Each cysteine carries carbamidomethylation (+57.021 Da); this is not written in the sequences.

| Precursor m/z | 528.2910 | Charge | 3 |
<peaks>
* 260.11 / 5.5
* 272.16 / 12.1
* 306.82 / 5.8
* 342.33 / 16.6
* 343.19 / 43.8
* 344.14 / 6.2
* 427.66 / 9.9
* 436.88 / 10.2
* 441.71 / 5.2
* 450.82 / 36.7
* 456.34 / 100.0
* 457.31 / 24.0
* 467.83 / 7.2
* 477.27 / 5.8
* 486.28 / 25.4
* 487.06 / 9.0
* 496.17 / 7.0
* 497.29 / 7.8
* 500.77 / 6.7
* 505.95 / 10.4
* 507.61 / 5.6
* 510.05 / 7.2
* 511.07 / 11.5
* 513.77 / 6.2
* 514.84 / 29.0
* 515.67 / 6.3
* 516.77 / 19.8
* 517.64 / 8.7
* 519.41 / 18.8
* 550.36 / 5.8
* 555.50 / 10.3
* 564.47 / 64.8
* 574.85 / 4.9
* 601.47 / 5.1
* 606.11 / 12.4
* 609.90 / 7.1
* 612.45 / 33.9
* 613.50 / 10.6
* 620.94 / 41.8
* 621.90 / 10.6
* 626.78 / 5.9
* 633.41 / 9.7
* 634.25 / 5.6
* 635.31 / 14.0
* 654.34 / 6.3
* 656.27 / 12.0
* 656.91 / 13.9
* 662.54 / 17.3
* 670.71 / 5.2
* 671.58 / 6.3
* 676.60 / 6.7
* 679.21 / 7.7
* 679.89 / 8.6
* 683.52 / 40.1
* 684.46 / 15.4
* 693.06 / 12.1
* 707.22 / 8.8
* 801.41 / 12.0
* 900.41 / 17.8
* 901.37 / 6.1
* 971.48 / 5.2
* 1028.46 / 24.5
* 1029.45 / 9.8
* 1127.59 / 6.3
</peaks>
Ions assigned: y2 +PR 272.16 | y3 +A 343.19 | y4 +I 456.34 | y6 +GV 612.45 | y6^2 306.82 | y7 +A 683.52 | y7^2 342.33 | y14^2 693.06 | b8 801.41 | b9 +V 900.41 | b9^2 450.82 | b10 +A 971.48 | b10^2 486.28 | b11 +G 1028.46 | b11^2 514.84 | b12 +V 1127.59 | b12^2 564.47 | b13^2 +I 620.94 | b14^2 +A 656.27 | b9-H2O^2 441.71 | y11^2 or b11-H2O^2 505.95 | y5 or b12-H2O^2 555.50 | y4+i 457.31 | y6+i 613.50 | y7+i 684.46 | b9+i 901.37 | b11+i 1029.45
ID: VVVDCGNGVAGVIAPR [0.99]
Elemental formula: C67H115N21O21S
Monoisotopic mass: 1581.8297 Da
Error: +13.5 ppm
Explained intensity: 66%
Order not fixed by the main ion series: V3-G8, P15-R16

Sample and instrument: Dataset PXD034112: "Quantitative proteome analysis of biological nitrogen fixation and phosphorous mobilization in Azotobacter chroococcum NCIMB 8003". The sample: organism: Azotobacter chroococcum; strain: NCIMB 8003; material: cells. Proteins were proteolysed with trypsin. Instrument = Orbitrap Fusion; fragmentation = CID. MS2 resolution: low (0.5 m/z tolerance).